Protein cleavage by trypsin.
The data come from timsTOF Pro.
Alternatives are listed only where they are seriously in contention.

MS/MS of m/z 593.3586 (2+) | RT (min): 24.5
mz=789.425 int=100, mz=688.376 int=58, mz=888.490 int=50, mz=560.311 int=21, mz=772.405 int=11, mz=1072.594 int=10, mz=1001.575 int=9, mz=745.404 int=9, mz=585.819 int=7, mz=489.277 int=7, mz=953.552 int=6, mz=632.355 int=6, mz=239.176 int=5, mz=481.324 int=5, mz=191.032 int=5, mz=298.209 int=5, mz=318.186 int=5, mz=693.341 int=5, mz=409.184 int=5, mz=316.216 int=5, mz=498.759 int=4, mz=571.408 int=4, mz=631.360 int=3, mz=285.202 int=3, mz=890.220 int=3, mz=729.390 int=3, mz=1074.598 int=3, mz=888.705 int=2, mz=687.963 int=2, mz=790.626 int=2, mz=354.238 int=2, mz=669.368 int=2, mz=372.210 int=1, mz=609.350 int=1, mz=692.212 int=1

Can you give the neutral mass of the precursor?
Computed: 1184.703 Da. Method: (m/z − 1.00728) × 2.

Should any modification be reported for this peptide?
No modification to report.

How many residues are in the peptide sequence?
Number of residues: 13.

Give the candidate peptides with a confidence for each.
1) IAIVTGAASGLGR [confident, 99%]

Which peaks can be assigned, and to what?
y5 (489.277), y6 (560.311), y7 (631.360), y8 (688.376), y9 (789.425), y10 (888.490), y11 (1001.575), y12 (1072.594), b3 (298.209), y9-NH3 (772.405)

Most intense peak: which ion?
For m/z 789.425, the assignment is y9: the last 9 residues (TGAASGLGR), charge 1+.

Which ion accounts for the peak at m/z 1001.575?
Identity of m/z 1001.575: y11 - the last 11 residues (IVTGAASGLGR), charge 1+.